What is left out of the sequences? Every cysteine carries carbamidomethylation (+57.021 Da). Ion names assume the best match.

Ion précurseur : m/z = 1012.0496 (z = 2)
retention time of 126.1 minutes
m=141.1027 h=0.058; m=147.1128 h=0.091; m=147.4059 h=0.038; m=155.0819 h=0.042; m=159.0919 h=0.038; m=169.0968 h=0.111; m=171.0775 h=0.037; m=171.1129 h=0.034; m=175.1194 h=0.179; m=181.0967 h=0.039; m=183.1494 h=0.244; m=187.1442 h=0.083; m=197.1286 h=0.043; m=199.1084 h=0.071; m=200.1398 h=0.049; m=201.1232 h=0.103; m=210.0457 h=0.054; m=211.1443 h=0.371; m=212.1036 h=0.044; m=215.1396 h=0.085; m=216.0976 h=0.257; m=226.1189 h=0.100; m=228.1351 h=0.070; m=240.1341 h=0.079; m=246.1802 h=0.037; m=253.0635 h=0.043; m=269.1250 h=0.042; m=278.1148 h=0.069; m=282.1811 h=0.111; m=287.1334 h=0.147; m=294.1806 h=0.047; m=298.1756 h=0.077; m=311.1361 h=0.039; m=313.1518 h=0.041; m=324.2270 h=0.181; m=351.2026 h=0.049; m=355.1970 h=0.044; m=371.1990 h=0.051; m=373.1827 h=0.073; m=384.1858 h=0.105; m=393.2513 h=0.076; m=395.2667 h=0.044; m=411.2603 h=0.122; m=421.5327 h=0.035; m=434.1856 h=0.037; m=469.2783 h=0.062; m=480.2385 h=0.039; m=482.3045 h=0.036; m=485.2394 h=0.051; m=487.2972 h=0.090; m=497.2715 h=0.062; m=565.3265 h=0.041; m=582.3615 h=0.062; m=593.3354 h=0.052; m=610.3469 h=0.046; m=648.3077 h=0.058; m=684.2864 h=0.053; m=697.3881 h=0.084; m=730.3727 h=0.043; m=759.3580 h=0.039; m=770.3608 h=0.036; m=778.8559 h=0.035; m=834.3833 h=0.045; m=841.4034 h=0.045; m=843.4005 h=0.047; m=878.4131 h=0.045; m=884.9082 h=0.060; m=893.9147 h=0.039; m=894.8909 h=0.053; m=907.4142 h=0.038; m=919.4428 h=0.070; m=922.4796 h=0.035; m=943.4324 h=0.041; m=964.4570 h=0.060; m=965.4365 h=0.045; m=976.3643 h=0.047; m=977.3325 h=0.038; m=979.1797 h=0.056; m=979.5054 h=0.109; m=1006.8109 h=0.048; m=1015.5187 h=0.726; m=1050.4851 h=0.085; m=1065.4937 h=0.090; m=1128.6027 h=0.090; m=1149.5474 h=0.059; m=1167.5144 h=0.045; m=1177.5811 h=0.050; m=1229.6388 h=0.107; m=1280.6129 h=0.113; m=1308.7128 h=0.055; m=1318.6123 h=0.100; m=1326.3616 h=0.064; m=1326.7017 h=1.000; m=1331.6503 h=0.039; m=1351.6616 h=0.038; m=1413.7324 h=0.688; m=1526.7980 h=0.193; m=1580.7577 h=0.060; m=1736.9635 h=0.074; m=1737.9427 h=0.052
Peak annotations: 175.12 y1; 487.30 y4; 730.37 y6; 1015.52 y9; 1128.60 y10; 1229.64 y11; 1326.70 y12; 1413.73 y13; 1526.80 y14; 1736.96 y16; 216.10 b2; 287.13 b3; 384.19 b4; 497.27 b5; 610.35 b6; 697.39 b7; 1308.71 y12-H2O; 269.13 b3-H2O; 480.24 b5-NH3; 593.34 b6-NH3; 469.28 a5; 582.36 a6; 141.10 internal AP-CO; 169.10 internal AP; 171.11 internal PT-CO; 181.10 internal PT-H2O; 183.15 internal PL-CO; 187.14 internal TL-CO; 197.13 internal TL-H2O; 199.11 internal PT; 201.12 internal LS; 211.14 internal PL; 215.14 internal TL; 282.18 internal APL; 298.18 internal LSP; 324.23 internal PLL; 395.27 internal APLL; 411.26 internal PLLS
Potential peptides: {"TNAPLLSPTLPSTNEALQR": 0.99}
Calculated mass: 2022.0746 Da
Backbone bonds with an ion: 12 of 18
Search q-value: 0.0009
Source protein: Atypical kinase coq-8, mitochondrial (coq-8, Q18486)
Location: 68-86
Precursor neutral mass: 2022.085 Da
Residues whose order the peaks leave open: T1-N2, P11-T13, N14-E15, A16-Q18

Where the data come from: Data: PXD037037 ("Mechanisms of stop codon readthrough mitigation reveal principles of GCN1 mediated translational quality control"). The study's record names Caenorhabditis elegans and Homo sapiens. The enzyme used for digestion was trypsin. Acquisition details: instrument Q Exactive HF, fragmentation HCD.